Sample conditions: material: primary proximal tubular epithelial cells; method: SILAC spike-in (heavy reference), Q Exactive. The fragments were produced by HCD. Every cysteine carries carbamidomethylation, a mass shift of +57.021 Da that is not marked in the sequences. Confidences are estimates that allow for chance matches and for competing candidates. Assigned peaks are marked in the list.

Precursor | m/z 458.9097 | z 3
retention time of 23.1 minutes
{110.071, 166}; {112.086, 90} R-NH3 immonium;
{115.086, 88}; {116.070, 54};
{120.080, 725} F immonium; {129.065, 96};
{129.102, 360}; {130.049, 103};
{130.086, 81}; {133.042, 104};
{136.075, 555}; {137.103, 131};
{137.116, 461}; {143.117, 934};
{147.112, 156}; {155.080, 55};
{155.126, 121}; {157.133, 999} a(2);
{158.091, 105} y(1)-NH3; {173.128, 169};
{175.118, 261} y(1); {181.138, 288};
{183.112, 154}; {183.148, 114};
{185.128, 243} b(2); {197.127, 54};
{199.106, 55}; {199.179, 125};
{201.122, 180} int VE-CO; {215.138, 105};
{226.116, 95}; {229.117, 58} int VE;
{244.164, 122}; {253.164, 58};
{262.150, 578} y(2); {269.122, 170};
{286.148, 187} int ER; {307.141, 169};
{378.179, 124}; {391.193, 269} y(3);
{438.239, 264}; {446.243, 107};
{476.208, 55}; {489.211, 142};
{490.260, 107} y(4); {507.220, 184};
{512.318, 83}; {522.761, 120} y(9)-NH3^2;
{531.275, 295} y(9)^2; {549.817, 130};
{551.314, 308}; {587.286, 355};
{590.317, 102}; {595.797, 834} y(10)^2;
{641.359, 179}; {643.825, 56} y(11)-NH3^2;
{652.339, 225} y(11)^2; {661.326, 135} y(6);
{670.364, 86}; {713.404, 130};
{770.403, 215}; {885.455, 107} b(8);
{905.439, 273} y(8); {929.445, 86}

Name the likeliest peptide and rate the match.
ALERPFGNVESR - confident, 99%

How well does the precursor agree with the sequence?
m/z (calc) = 458.9090; error = +1.5 ppm.

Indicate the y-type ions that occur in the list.
y1, y2, y3, y4, y6, y8, y9, y10 and y11.